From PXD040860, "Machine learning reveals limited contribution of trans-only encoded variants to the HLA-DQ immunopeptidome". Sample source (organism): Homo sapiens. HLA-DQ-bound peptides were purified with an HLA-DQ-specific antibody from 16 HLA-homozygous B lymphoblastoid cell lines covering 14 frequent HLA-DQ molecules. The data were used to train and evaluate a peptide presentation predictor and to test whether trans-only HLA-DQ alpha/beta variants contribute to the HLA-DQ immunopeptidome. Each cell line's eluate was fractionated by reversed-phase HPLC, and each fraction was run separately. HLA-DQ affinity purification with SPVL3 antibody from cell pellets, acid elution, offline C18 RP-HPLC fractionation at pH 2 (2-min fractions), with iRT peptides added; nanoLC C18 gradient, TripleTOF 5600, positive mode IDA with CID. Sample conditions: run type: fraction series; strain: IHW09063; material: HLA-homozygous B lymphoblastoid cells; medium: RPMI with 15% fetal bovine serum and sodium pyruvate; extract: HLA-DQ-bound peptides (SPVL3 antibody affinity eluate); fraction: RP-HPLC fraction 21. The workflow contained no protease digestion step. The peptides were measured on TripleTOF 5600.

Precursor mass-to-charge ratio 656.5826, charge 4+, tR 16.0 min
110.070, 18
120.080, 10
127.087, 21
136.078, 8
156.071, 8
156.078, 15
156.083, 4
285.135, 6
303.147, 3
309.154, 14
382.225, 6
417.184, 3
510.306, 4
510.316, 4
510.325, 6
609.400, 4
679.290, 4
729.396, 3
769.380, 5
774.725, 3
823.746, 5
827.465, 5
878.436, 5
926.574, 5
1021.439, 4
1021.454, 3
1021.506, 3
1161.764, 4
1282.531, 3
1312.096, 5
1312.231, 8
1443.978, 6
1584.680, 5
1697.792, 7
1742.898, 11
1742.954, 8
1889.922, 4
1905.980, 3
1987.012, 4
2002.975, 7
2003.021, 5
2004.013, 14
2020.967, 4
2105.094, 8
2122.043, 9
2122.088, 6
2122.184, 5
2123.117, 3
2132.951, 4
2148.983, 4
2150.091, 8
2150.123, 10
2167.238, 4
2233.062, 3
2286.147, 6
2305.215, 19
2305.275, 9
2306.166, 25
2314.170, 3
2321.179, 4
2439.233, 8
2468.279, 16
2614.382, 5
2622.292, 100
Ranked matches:
- GPYPQRKVITFNRYSHDFNFH 0.90
Mods: none
Monoisotopic mass: 2622.2880 Da
Bond coverage: 9 of 20
Source protein: Hypoxia up-regulated protein 1 (HYOU1, Q9Y4L1)
Organism: Homo sapiens
Observed mass: 2622.301 Da
Matched peaks:
* 2306.166 = y18
* 127.087 = a2
* 110.070 = imm(H)
* 2468.279 = b20
* 156.078 = y1
* 120.080 = imm(F)
* 136.078 = imm(Y)
* 1697.792 = y13
* 285.135 = y2-H2O
* 382.225 = internal PQR
* 769.380 = y18^3+
* 1584.680 = y12
* 827.465 = b7
* 823.746 = y19^3+
* 679.290 = y5
* 2321.179 = b19
* 510.316 = internal PQRK
* 417.184 = y3
* 1021.506 = b17-H2O^2+
* 303.147 = y2